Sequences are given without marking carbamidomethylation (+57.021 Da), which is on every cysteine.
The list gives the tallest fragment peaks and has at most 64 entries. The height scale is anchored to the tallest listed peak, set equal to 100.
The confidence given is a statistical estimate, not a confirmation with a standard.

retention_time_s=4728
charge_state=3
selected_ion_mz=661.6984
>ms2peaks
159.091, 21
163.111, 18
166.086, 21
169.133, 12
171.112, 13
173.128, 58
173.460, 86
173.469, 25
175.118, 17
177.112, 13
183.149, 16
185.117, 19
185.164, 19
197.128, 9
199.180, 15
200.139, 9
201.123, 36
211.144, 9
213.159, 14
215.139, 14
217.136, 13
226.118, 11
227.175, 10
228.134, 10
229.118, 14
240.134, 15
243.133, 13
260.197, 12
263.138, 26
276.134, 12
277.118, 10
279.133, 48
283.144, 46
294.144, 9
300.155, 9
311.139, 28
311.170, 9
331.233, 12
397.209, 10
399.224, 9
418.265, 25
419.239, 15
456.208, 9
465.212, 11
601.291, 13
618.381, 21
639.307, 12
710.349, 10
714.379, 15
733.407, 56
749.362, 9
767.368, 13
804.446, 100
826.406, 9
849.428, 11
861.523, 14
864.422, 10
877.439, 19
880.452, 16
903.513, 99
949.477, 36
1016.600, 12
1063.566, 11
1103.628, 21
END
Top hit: YFATGIAGLSVVADSLSAIK
Certainty: 0.90
Alternatives: nothing close
PTMs: none
Molecular formula: C91H147N21O28
Monoisotopic mass: 1982.0724 Da
Mass error: +0.5 ppm
Explained intensity: 33%
Backbone bonds with an ion: 8 of 19
Neutral mass: 1982.073 Da
Assignments: y8 (804.446), y9 (903.513), y7 (733.407), a2 (283.144), y4-NH3^2 (201.123), b2 (311.139), y4 (418.265), y6 (618.381), y2 (260.197), y3 (331.233), b4-H2O (465.212)

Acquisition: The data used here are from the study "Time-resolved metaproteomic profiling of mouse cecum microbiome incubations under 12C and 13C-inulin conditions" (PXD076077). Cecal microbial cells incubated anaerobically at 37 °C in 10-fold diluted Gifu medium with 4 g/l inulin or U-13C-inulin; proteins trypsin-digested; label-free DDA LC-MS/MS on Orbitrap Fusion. The peptides result from digestion with trypsin. Which instrument and fragmentation? Orbitrap Fusion and HCD.